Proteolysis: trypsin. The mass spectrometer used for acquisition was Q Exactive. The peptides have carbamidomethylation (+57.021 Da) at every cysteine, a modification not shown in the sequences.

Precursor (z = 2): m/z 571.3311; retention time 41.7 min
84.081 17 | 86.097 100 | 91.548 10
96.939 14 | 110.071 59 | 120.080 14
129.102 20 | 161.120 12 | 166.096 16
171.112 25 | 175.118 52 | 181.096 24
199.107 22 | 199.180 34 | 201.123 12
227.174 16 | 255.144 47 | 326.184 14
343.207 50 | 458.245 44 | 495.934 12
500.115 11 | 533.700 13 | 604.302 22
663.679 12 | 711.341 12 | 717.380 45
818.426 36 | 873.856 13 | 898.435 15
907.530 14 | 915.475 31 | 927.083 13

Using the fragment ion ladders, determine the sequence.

Since the precursor at m/z 571.3311 has charge 2+, its neutral mass is 1140.648 Da.

y series | from C-terminus | start H2O + H+ (19.018):
y1 175.118: +156.100 = R
y? 604.302: +429.184 = an unread stretch
y? 717.380: +113.078 = L/I
y? 818.426: +101.046 = T
y? 915.475: +97.049 = P
From the final y ion to the full peptide (MH+): 226.18 = tentatively L/I + L/I

From these steps alone: [gap 226.18]PTL[gap 429.184]R. Any L could be I.

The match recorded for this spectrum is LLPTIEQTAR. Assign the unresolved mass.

226.18: LL, 226.168 by calculation
429.184: EQTA, 429.186 by calculation
Calculated mass 1140.650 Da; observed 1140.648 Da.

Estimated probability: 99%
Interpreted peaks:
imm(L/I) 86.097
int(PT-28) 171.112
y1 175.118
int(PT-18) 181.096
int(PT) 199.107
a2 199.180
b2 227.174
y8^2 458.245
y5 604.302
y6 717.380
y7 818.426
y8 915.475